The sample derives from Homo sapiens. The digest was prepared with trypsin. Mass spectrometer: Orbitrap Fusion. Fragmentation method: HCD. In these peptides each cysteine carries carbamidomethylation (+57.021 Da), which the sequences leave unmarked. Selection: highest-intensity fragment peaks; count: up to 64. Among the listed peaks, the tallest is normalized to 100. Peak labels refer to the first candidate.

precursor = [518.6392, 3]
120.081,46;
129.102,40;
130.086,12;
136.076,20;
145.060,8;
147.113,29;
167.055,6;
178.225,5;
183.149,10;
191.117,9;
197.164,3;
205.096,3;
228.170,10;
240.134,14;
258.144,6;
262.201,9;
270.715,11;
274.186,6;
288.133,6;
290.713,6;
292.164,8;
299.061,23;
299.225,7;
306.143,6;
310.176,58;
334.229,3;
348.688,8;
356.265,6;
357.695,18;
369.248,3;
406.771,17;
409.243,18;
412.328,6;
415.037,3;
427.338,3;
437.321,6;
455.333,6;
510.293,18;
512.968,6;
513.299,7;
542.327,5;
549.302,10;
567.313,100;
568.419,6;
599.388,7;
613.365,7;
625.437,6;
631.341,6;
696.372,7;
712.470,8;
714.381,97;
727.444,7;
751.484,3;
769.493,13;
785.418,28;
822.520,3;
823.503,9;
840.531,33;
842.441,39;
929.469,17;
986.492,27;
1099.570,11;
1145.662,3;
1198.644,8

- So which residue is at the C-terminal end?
  Lysine, K.

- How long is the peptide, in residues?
  15 residues long.

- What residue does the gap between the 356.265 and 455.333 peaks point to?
  The residue matching the gap of 99.068 is valine (V), residue mass 99.068.

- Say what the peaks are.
  imm(F) 120.081 | y1-H2O 129.102 | y1-NH3 130.086 | imm(Y) 136.076 | internal-GS 145.060 | y1 147.113 | internal-FG 205.096 | b2 228.170 | internal-LGS-H2O 240.134 | internal-LGS 258.144 | internal-FGT-H2O 288.133 | y2-H2O 292.164 | internal-FGT 306.143 | y2 310.176 | y6-H2O++ 348.688 | b3 356.265 | y6++ 357.695 | y3 409.243 | a4 427.338 | b4-H2O 437.321 | b4 455.333 | y4 510.293 | precursor-NH3+++ 512.968 | precursor-NH3+++ isotope 513.299 | y5-H2O 549.302 | y5 567.313 | b5 568.419 | b6 625.437 | y6-H2O 696.372 | b7 712.470 | y6 714.381 | b8-H2O 751.484 | b8 769.493 | y7 785.418 | b9-H2O 822.520 | b9-NH3 823.503 | b9 840.531 | y8 842.441 | y9 929.469 | y10 986.492 | y11 1099.570 | b12 1145.662 | y12 1198.644

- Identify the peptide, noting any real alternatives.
  KVKVLGSGAFGTVYK
Probability: 0.99

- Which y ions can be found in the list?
  y1, y2, y3, y4, y5, y6, y7, y8, y9, y10, y11 and y12.

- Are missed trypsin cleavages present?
  2, namely after K1 and K3.

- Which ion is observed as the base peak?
  At m/z 567.313: y5, corresponding to the last 5 residues (GTVYK), charge 1+.